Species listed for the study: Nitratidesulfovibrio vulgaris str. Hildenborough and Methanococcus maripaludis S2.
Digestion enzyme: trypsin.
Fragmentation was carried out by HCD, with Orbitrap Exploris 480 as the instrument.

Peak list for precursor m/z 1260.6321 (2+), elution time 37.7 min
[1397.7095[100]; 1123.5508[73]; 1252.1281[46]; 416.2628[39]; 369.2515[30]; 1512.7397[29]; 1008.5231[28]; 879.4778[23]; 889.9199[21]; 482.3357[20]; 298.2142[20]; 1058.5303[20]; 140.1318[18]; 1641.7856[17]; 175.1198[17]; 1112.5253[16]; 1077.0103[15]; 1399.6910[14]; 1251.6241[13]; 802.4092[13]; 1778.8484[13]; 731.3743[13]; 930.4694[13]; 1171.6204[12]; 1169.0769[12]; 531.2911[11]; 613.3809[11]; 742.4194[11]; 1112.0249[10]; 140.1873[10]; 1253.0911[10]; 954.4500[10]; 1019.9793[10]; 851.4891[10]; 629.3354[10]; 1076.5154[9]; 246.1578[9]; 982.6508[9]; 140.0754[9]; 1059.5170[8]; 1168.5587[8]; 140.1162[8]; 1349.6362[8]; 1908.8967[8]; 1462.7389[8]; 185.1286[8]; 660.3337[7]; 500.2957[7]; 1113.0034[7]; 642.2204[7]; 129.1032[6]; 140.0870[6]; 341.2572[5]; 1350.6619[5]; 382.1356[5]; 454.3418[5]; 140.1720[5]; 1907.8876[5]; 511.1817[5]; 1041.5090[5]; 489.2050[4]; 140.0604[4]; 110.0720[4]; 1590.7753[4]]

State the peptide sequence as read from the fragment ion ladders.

For the precursor at m/z 1260.6321 in charge state 2+, the neutral mass is 2519.250 Da.

Take water plus a proton (19.018) as the start and read the y series from the C-terminus:
y1 175.1198: +156.1020 = R
y2 246.1578: +71.0380 = A
y4 416.2628: +170.1050 = a gap that could be A + V, or G + L/I
y5 531.2911: +115.0283 = D
y6 660.3337: +129.0426 = E
y7 731.3743: +71.0406 = A
y8 802.4092: +71.0349 = A
y9 930.4694: +128.0602 = Q
y10 1058.5303: +128.0609 = Q
y11 1171.6204: +113.0901 = L/I
y13 1397.7095: +226.0891 = a gap that could be E + P
y14 1512.7397: +115.0302 = D
y15 1641.7856: +129.0459 = E
y16 1778.8484: +137.0628 = H
y17 1907.8876: +129.0392 = E
Subtract the last y ion from the whole peptide (MH+): 612.37 = an open gap

b ladder as read from the N-terminus, with a proton (1.007) as the base:
b2 185.1286: +184.1213 = a gap that could be A + L/I
b3 298.2142: +113.0856 = L/I
b4 369.2515: +71.0373 = A
b5 482.3357: +113.0842 = L/I
b6 613.3809: +131.0452 = M
b7 742.4194: +129.0385 = E
b8 879.4778: +137.0584 = H
b9 1008.5231: +129.0453 = E
b10 1123.5508: +115.0277 = D
b12 1349.6362: +226.0854 = a gap that could be E + P
b13 1462.7389: +113.1027 = L/I

Putting the steps together: [184.1213 Da]LALMEHED[226.0854 Da]LQQAAED[170.1050 Da]AR. This is not a full sequence. Read L as L or I.

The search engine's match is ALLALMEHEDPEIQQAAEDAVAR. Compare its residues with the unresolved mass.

184.1213 = AL (calculated 184.121)
226.0854 = PE (calculated 226.095)
170.1050 = AV (calculated 170.106)
Peptide mass: 2519.233 Da (calculated).

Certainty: 0.99
Ion assignments: 1397.7095 (y13); 1123.5508 (b10); 1252.1281 (p-NH3++); 416.2628 (y4); 369.2515 (b4); 1512.7397 (y14); 1008.5231 (b9); 879.4778 (b8); 889.9199 (y16++); 482.3357 (b5); 298.2142 (b3); 1058.5303 (y10); 1641.7856 (y15); 175.1198 (y1); 1112.5253 (y20++ M+1); 1077.0103 (y19++ M+1); 1251.6241 (p-H2O++); 802.4092 (y8); 1778.8484 (y16); 731.3743 (y7); 930.4694 (y9); 1171.6204 (y11); 531.2911 (y5); 613.3809 (b6); 742.4194 (b7); 1112.0249 (y20++); 954.4500 (y17++); 1019.9793 (y18++); 851.4891 (a8); 1076.5154 (y19++); 246.1578 (y2); 1168.5587 (y21++); 1349.6362 (b12); 1908.8967 (y17 M+1); 1462.7389 (b13); 185.1286 (b2); 660.3337 (y6); 341.2572 (a4); 382.1356 (internal HED); 454.3418 (a5); 1907.8876 (y17); 511.1817 (internal EHED); 1041.5090 (y10-NH3); 110.0720 (imm. H); 1590.7753 (b14)